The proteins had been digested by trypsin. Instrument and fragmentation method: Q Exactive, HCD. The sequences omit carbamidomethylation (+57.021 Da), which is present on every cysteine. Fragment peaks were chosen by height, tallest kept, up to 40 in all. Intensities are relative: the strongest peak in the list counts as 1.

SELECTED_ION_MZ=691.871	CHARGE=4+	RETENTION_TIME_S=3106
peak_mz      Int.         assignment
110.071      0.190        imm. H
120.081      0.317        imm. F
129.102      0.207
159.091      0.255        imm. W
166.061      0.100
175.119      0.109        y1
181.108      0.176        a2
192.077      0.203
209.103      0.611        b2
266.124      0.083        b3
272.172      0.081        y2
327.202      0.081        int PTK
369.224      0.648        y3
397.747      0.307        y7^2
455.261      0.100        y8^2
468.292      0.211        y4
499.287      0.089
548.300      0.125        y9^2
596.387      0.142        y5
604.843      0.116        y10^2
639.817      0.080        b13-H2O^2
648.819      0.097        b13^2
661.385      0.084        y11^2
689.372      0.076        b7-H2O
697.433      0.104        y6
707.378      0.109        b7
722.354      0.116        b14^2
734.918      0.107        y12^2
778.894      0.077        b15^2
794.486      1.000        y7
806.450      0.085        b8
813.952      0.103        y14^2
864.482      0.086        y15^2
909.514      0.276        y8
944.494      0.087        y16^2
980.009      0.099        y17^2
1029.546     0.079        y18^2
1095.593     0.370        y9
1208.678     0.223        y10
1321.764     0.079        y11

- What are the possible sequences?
  AHGVDKVVACTSAFLLWDPTKVPPR
Conf.: secure, 99%

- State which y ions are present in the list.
  y1, y2, y3, y4, y5, y6, y7, y8, y9, y10, y11, y12, y14, y15, y16, y17 and y18.

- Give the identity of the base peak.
  At m/z 794.486 the ion is y7, which denotes the last 7 residues (PTKVPPR), charge 1+.

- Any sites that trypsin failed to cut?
  The enzyme failed to cut after K6 and K21, giving a count of 2.

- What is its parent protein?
  Flavin reductase (NADPH) (BLVRB, P30043), residues 100 to 124.